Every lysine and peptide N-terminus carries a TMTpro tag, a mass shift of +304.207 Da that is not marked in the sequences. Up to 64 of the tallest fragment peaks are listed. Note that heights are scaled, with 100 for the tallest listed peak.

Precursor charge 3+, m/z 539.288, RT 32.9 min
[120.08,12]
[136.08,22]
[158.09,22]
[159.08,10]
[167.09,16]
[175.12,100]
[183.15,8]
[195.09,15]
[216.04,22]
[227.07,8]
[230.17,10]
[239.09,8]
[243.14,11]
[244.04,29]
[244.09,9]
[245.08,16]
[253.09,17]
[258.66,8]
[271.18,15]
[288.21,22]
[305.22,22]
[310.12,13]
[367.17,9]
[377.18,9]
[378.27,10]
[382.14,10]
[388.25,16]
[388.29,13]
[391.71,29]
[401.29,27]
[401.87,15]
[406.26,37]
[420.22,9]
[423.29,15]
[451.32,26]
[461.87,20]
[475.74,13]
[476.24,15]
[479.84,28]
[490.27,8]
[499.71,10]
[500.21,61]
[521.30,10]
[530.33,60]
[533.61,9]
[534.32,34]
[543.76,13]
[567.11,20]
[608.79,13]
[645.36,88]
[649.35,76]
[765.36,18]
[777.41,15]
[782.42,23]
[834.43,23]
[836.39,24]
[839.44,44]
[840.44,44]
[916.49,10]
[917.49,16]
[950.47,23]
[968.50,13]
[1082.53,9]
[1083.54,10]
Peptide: TQDQGHDELLR (near certain, 99%)
Modifications: only the fixed ones; Elemental formula: C61[13C]7H111N19[15N]2O24; Intensity explained: 65%; Cleavages seen: 10 of 10; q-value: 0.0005; From protein: Zinc finger FYVE domain-containing protein 26 (Zfyve26, Q5DU37); Taxon: Mus musculus
Assigned peaks:
[120.08,12] = ?
[136.08,22] = ?
[158.09,22] = y1-17
[159.08,10] = ?
[167.09,16] = internal GH-28
[175.12,100] = y1
[183.15,8] = ?
[195.09,15] = internal GH
[216.04,22] = ?
[227.07,8] = internal DE-18
[230.17,10] = ?
[239.09,8] = ?
[243.14,11] = internal EL
[244.04,29] = ?
[244.09,9] = internal QD
[245.08,16] = internal DE
[253.09,17] = internal HD
[258.66,8] = ?
[271.18,15] = y2-17
[288.21,22] = y2
[305.22,22] = whole tag
[310.12,13] = internal GHD
[367.17,9] = ?
[377.18,9] = ?
[378.27,10] = a1
[382.14,10] = internal HDE
[388.25,16] = ?
[388.29,13] = ?
[391.71,29] = y6^2
[401.29,27] = y3
[401.87,15] = ?
[406.26,37] = b1
[420.22,9] = y7^2
[423.29,15] = ?
[451.32,26] = ?
[461.87,20] = ?
[475.74,13] = y8-17^2
[476.24,15] = y8-17^2 13C
[479.84,28] = ?
[490.27,8] = ?
[499.71,10] = ?
[500.21,61] = ?
[521.30,10] = ?
[530.33,60] = y4
[533.61,9] = precursor-17^3
[534.32,34] = b2
[543.76,13] = b7^2
[567.11,20] = ?
[608.79,13] = ?
[645.36,88] = y5
[649.35,76] = b3
[765.36,18] = ?
[777.41,15] = b4
[782.42,23] = y6
[834.43,23] = b5
[836.39,24] = ?
[839.44,44] = y7
[840.44,44] = y7 13C
[916.49,10] = ?
[917.49,16] = ?
[950.47,23] = y8-17
[968.50,13] = ?
[1082.53,9] = y9
[1083.54,10] = y9 13C

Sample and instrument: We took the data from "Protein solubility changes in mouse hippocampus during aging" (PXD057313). Sample organism: Mus musculus. Digestion: trypsin. Which instrument and fragmentation? Orbitrap Exploris 480 and HCD.